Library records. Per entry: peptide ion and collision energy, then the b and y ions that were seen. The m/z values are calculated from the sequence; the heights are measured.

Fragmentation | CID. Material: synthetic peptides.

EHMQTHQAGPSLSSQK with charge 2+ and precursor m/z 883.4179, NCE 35
  267.109   1 (b2)
  275.171   1 (y2)
  362.203   1 (y3)
  398.149   2 (b3)
  402.217   1 (y8++)
  449.235   3 (y4)
  482.209   1 (b8++)
  501.764   1 (y10++)
  526.208   1 (b4)
  562.320   1 (y5)
  570.294   1 (y11++)
  620.818   1 (y12++)
  627.255   1 (b5)
  649.352   1 (y6)
  659.304   1 (b12++)
  684.847   2 (y13++)
  702.820   1 (b13++)
  746.336   8 (b14++)
  746.404   8 (y7)
  750.367   11 (y14++)
  764.314   3 (b6)
  803.426   11 (y8)
  810.365   6 (b15++)
  818.897   12 (y15++)
  874.463   100 (y9)
  892.373   2 (b7)
  963.410   7 (b8)
  1002.521   5 (y10)
  1020.432   3 (b9)
  1117.484   1 (b10)
  1139.580   5 (y11)
  1204.516   1 (b11)
  1240.628   4 (y12)
  1317.600   2 (b12)
  1368.687   2 (y13)
  1404.632   1 (b13)
  1491.665   1 (b14)
  1499.727   2 (y14)
  1619.723   1 (b15)

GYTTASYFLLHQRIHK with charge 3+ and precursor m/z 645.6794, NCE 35
  199.132   1 (y3++)
  221.092   4 (b2)
  277.182   1 (y4++)
  284.172   1 (y2)
  322.140   5 (b3)
  341.211   1 (y5++)
  397.256   1 (y3)
  409.741   1 (y6++)
  423.187   1 (b4)
  466.283   2 (y7++)
  494.225   2 (b5)
  553.357   1 (y4)
  581.257   1 (b6)
  596.359   4 (y9++)
  677.891   8 (y10++)
  681.415   1 (y5)
  691.841   3 (b12++)
  721.407   34 (y11++)
  756.925   39 (y12++)
  807.449   57 (y13++)
  818.474   1 (y6)
  826.433   1 (b14++)
  857.973   100 (y14++)
  891.388   3 (b8)
  894.963   7 (b15++)
  931.558   1 (y7)
  939.505   1 (y15++)
  1004.472   1 (b9)
  1044.642   1 (y8)
  1117.556   1 (b10)
  1254.615   1 (b11)

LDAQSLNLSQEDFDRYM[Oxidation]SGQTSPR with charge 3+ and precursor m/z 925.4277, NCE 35
  272.172   1 (y2)
  300.155   1 (b3)
  323.169   1 (y6++)
  359.204   2 (y3)
  428.214   4 (b4)
  440.203   1 (y8++)
  460.251   1 (y4)
  515.246   4 (b5)
  521.735   1 (y9++)
  588.310   1 (y5)
  599.785   7 (y10++)
  628.330   5 (b6)
  645.331   3 (y6)
  657.299   4 (y11++)
  730.833   7 (y12++)
  732.363   5 (y7)
  742.373   4 (b7)
  788.346   9 (y13++)
  852.868   12 (y14++)
  855.457   10 (b8)
  866.910   1 (b15++)
  879.399   3 (y8)
  916.897   5 (y15++)
  942.489   1 (b9)
  948.442   1 (b16++)
  960.413   87 (y16++)
  1021.960   3 (b17++)
  1042.462   7 (y9)
  1065.476   7 (b18++)
  1070.548   2 (b10)
  1073.977   100 (y18++)
  1093.987   1 (b19++)
  1174.035   100 (y20++)
  1198.563   1 (y10)
  1199.590   3 (b11)
  1238.064   15 (y21++)
  1252.056   1 (b22++)
  1300.582   1 (b23++)
  1314.617   1 (b12)
  1331.096   4 (y23++)
  1460.659   1 (y12)
  1461.686   1 (b13)
  1575.686   1 (y13)
  1576.713   1 (b14)
  1732.814   1 (b15)
  1895.877   1 (b16)

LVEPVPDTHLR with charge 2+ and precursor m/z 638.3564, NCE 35
  213.160   34 (b2)
  288.203   4 (y2)
  321.172   1 (y5++)
  342.202   38 (b3)
  419.233   8 (y7++)
  425.262   5 (y3)
  439.255   9 (b4)
  467.759   49 (y8++)
  526.310   24 (y4)
  538.324   31 (b5)
  551.301   5 (b10++)
  581.814   31 (y10++)
  738.389   99 (y6)
  750.403   4 (b7)
  837.458   7 (y7)
  851.451   10 (b8)
  934.510   100 (y8)
  988.510   2 (b9)
  1063.553   8 (y9)
  1101.594   1 (b10)

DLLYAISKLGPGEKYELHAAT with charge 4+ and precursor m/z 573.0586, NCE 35
  191.103   1 (y2)
  229.118   100 (b2)
  262.140   1 (y3)
  311.499   1 (y8+++)
  321.166   1 (y6++)
  342.202   40 (b3)
  354.514   1 (y9+++)
  373.521   2 (y10+++)
  399.199   4 (y4)
  402.698   2 (y7++)
  405.872   27 (y11+++)
  424.879   13 (y12+++)
  452.761   23 (b8++)
  462.574   8 (y13+++)
  466.745   3 (y8++)
  495.949   2 (b14+++)
  505.266   39 (b4)
  505.272   39 (y14+++)
  509.303   18 (b9++)
  512.283   8 (y5)
  531.267   6 (y9++)
  534.282   47 (y15+++)
  550.303   6 (b15+++)
  559.777   16 (y10++)
  571.977   1 (y16+++)
  576.303   3 (b5)
  586.340   4 (b11++)
  593.317   4 (b16+++)
  608.304   59 (y11++)
  636.815   74 (y12++)
  641.325   3 (y6)
  687.705   24 (y19+++)
  693.357   71 (y13++)
  700.377   6 (b19+++)
  724.056   13 (b20+++)
  725.400   8 (y20+++)
  743.419   8 (b14++)
  757.404   10 (y14++)
  776.419   10 (b7)
  800.920   18 (y15++)
  804.389   5 (y7)
  857.462   5 (y16++)
  889.472   1 (b16++)
  892.981   10 (y17++)
  904.514   8 (b8)
  932.484   1 (y8)
  974.512   1 (y18++)
  1014.544   1 (b18++)
  1017.598   3 (b9)
  1061.526   1 (y9)
  1074.619   4 (b10)
  1087.596   1 (y20++)
  1118.548   1 (y10)
  1171.672   1 (b11)
  1228.694   1 (b12)
  1272.622   1 (y12)
  1357.736   1 (b13)

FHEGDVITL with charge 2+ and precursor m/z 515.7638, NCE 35
  233.150   58 (y2)
  236.103   1 (b4++)
  285.135   2 (b2)
  293.616   1 (b5++)
  343.151   1 (b6++)
  346.234   6 (y3)
  399.693   2 (b7++)
  414.177   1 (b3)
  442.230   1 (y8++)
  445.302   1 (y4)
  450.217   76 (b8++)
  471.199   1 (b4)
  560.329   1 (y5)
  586.226   3 (b5)
  617.350   1 (y6)
  685.294   13 (b6)
  746.393   1 (y7)
  798.378   100 (b7)
  883.452   1 (y8)
  899.426   27 (b8)

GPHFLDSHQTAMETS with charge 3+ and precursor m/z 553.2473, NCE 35
  155.081   1 (b2)
  207.098   7 (y2)
  292.140   2 (b3)
  334.164   1 (b6++)
  336.140   2 (y3)
  377.680   1 (b7++)
  439.209   1 (b4)
  446.209   3 (b8++)
  452.695   1 (y8++)
  467.181   2 (y4)
  496.211   39 (y9++)
  510.238   4 (b9++)
  538.218   1 (y5)
  552.293   1 (b5)
  553.725   1 (y10++)
  560.762   1 (b10++)
  596.281   10 (b11++)
  639.265   1 (y6)
  661.801   24 (b12++)
  667.320   15 (b6)
  683.801   1 (y12++)
  726.322   74 (b13++)
  752.330   1 (y13++)
  754.352   1 (b7)
  767.324   1 (y7)
  776.846   100 (b14++)
  800.857   1 (y14++)
  891.411   1 (b8)
  904.383   1 (y8)
  991.415   1 (y9)
  1019.469   1 (b9)
  1120.517   1 (b10)
  1191.554   1 (b11)
  1322.595   1 (b12)

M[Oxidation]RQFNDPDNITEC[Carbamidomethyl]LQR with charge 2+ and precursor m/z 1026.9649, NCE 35
  303.178   1 (y2)
  304.144   1 (b2)
  416.262   1 (y3)
  432.202   1 (b3)
  510.714   1 (b8++)
  567.735   1 (b9++)
  576.292   4 (y4)
  579.271   1 (b4)
  623.298   1 (y10++)
  624.277   1 (b10++)
  693.314   1 (b5)
  705.335   1 (y5)
  737.833   1 (y12++)
  739.322   1 (b12++)
  806.383   1 (y6)
  808.341   60 (b6)
  811.367   1 (y13++)
  819.338   1 (b13++)
  875.880   1 (b14++)
  905.393   1 (b7)
  919.467   1 (y7)
  939.909   1 (b15++)
  1020.420   2 (b8)
  1033.510   22 (y8)
  1134.463   1 (b9)
  1148.536   1 (y9)
  1245.589   100 (y10)
  1247.547   4 (b10)
  1348.595   1 (b11)
  1360.616   1 (y11)
  1474.659   1 (y12)
  1477.638   2 (b12)
  1621.728   1 (y13)
  1637.668   1 (b13)
  1749.786   1 (y14)
  1750.752   1 (b14)
  1878.811   1 (b15)

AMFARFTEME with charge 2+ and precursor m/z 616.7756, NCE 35
  203.085   5 (b2)
  279.101   40 (y2)
  289.149   1 (b5++)
  350.153   8 (b3)
  408.144   13 (y3)
  413.207   3 (b7++)
  421.190   4 (b4)
  442.203   4 (y7++)
  477.729   11 (b8++)
  509.191   11 (y4)
  515.737   37 (y8++)
  543.249   53 (b9++)
  577.292   15 (b5)
  581.257   6 (y9++)
  656.260   12 (y5)
  724.360   13 (b6)
  812.361   10 (y6)
  825.408   47 (b7)
  883.398   17 (y7)
  954.450   100 (b8)
  1030.466   36 (y8)
  1085.491   46 (b9)

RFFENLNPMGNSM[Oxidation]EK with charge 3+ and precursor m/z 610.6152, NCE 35
  212.099   1 (y3++)
  226.126   1 (b3++)
  276.155   2 (y2)
  290.648   1 (b4++)
  304.177   1 (b2)
  341.147   1 (y6++)
  347.669   4 (b5++)
  404.211   27 (b6++)
  423.191   4 (y3)
  451.245   8 (b3)
  455.194   100 (y8++)
  461.233   48 (b7++)
  509.759   20 (b8++)
  510.223   20 (y4)
  512.215   19 (y9++)
  568.757   1 (y10++)
  575.279   19 (b9++)
  580.288   10 (b4)
  624.266   4 (y5)
  660.811   2 (b11++)
  681.287   34 (y6)
  690.300   7 (y12++)
  694.331   30 (b5)
  704.327   2 (b12++)
  777.845   1 (b13++)
  807.415   24 (b6)
  812.328   8 (y7)
  837.369   1 (y14++)
  842.366   3 (b14++)
  909.380   76 (y8)
  921.458   58 (b7)
  1018.510   1 (b8)
  1023.423   6 (y9)
  1136.507   1 (y10)
  1149.551   1 (b9)

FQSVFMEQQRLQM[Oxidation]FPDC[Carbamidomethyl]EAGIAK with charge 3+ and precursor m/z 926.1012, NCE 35
  276.134   2 (b2)
  331.234   1 (y3)
  363.166   1 (b3)
  374.687   1 (y7++)
  388.255   1 (y4)
  432.200   1 (y8++)
  459.293   1 (y5)
  462.235   1 (b4)
  480.726   2 (y9++)
  554.261   1 (y10++)
  588.335   1 (y6)
  609.303   1 (b5)
  627.778   2 (y11++)
  641.306   1 (b10++)
  691.808   4 (y12++)
  697.848   5 (b11++)
  740.344   2 (b6)
  748.350   7 (y13++)
  748.366   7 (y7)
  761.877   4 (b12++)
  826.400   13 (y14++)
  835.395   11 (b13++)
  863.393   3 (y8)
  869.386   3 (b7)
  890.429   12 (y15++)
  908.929   15 (b14++)
  954.459   7 (y16++)
  957.456   1 (b15++)
  960.445   26 (y9)
  997.445   2 (b8)
  1014.969   2 (b16++)
  1018.980   19 (y17++)
  1084.500   22 (y18++)
  1107.514   11 (y10)
  1125.503   3 (b9)
  1158.035   59 (y19++)
  1159.506   5 (b18++)
  1195.024   2 (b19++)
  1207.569   19 (y20++)
  1223.535   2 (b20++)
  1251.085   100 (y21++)
  1254.549   6 (y11)
  1280.077   11 (b21++)
  1281.604   3 (b10)
  1315.114   3 (y22++)
  1315.595   3 (b22++)
  1382.608   2 (y12)
  1394.688   4 (b11)
  1495.692   1 (y13)
  1522.747   2 (b12)
  1669.782   1 (b13)
  1779.852   1 (y15)
  1816.851   1 (b14)